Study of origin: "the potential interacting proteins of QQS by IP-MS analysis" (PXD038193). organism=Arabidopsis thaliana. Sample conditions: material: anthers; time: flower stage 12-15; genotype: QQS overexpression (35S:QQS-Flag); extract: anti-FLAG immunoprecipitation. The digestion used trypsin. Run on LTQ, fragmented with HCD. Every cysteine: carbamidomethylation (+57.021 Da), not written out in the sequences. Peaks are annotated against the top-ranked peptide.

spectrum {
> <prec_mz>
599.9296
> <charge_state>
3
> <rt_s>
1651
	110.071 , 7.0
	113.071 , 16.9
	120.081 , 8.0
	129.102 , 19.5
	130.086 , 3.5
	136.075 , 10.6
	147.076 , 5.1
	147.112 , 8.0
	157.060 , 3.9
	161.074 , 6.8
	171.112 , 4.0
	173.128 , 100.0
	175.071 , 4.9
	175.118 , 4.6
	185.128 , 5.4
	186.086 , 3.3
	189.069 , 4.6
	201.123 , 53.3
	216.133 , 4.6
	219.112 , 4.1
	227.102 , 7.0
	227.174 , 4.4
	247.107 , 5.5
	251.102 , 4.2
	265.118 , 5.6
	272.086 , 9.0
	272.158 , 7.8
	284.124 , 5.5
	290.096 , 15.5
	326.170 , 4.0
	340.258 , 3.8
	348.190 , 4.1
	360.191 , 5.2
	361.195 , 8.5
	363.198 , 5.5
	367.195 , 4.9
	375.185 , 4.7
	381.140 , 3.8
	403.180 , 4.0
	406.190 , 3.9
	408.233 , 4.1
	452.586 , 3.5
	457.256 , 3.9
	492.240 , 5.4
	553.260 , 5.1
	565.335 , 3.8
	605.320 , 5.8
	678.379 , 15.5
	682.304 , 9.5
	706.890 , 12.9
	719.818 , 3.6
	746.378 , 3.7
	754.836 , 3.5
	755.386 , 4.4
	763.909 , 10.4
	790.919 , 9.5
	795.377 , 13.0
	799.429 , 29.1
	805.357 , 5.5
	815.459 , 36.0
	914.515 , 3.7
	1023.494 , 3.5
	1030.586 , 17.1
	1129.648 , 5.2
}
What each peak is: 147.112 = y1 +K; 367.195 = y3 +GY; 754.836 = y13++; 805.357 = y14++ +T; 189.069 = b2 +GM; 129.102 = y1-H2O; 130.086 = y1-NH3; 147.076 = y2-NH3++; 161.074 = a2; 110.071 = imm. H; 120.081 = imm. F; 136.075 = imm. Y
Peptide call: GMTAGEHFELNEDGYK, toss-up, 60% / other, toss-up, 40%